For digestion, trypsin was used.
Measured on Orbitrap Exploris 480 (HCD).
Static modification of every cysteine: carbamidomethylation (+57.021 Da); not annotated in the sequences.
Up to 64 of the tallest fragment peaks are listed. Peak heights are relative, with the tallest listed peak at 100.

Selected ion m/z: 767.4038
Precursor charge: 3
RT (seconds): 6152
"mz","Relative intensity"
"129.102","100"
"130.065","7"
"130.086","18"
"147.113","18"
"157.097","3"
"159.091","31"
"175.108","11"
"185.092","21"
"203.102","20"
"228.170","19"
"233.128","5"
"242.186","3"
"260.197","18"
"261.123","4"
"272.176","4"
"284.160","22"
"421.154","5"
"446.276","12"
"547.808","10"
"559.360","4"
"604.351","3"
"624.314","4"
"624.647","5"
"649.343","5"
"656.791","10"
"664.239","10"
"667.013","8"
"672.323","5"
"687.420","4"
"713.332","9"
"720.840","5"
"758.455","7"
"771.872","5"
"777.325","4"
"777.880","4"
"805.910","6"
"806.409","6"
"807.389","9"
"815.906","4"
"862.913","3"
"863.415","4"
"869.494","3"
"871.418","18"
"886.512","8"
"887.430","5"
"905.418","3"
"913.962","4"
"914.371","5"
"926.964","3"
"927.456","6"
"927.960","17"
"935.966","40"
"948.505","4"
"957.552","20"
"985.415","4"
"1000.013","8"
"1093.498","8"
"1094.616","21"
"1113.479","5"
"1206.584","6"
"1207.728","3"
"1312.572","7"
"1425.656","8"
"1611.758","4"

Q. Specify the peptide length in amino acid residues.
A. 19 residues.

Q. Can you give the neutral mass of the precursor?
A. 2299.190 Da, which is the difference m/z − 1.00728 multiplied by 3.

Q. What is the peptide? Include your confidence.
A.
* TTVKPYCNEIHAQAQLWLK	99%

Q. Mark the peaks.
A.
  129.10 y1-18
  130.09 y1-17
  147.11 y1
  159.09 imm. W
  175.11 a2
  185.09 b2-18
  203.10 b2
  228.17 int. VK
  233.13 int. PY-28
  242.19 y2-18
  260.20 y2
  261.12 int. PY
  284.16 b3-18
  421.15 int. PYC
  446.28 y3
  547.81 y9^2
  559.36 y4
  604.35 y10^2
  664.24 int. PYCNE
  667.01 y16^3
  672.32 b11^2
  687.42 y5
  758.46 y6
  771.87 b13^2
  777.33 int. PYCNEI
  805.91 y13^2
  806.41 y13^2 isotope
  807.39 b14^2
  862.91 b15-17^2
  863.42 b15-17^2 isotope
  869.49 y7-17
  871.42 b15^2
  886.51 y7
  926.96 y15-18^2
  927.46 y15-17^2
  927.96 b16^2
  935.97 y15^2
  957.55 y8
  1000.01 y16^2
  1093.50 b9
  1094.62 y9
  1206.58 b10